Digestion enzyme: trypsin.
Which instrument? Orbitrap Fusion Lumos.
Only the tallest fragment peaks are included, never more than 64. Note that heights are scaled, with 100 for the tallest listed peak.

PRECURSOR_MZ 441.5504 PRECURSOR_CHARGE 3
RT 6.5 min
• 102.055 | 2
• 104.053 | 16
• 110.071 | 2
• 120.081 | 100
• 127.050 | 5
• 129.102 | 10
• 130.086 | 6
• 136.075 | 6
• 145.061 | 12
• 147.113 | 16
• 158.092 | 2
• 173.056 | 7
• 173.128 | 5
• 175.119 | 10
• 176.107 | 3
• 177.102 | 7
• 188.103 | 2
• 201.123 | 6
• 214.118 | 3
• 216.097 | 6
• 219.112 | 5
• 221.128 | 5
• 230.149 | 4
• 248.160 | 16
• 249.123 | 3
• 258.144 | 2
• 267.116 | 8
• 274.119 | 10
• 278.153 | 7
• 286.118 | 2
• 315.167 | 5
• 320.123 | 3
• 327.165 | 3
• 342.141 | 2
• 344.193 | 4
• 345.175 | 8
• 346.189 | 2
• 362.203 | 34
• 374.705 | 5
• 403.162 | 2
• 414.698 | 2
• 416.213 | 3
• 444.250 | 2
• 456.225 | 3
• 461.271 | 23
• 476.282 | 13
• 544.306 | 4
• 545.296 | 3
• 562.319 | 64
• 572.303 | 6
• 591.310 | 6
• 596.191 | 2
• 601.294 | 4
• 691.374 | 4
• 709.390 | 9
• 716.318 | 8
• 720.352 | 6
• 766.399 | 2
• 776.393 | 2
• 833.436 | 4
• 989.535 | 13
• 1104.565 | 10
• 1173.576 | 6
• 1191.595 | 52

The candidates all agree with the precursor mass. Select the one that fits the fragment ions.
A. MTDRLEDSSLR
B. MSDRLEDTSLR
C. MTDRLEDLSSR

Best fit: B
Count the b and y ions that match: 2 for A, 8 for B and 2 for C.

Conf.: firm, 99%
Peak assignments: [(102.055, "imm E"), (104.053, "imm M"), (158.092, "y1-NH3"), (175.119, "y1"), (476.282, "y4"), (591.310, "y5"), (720.352, "y6"), (833.436, "y7"), (989.535, "y8"), (1104.565, "y9"), (1173.576, "y10-H2O"), (1191.595, "y10")]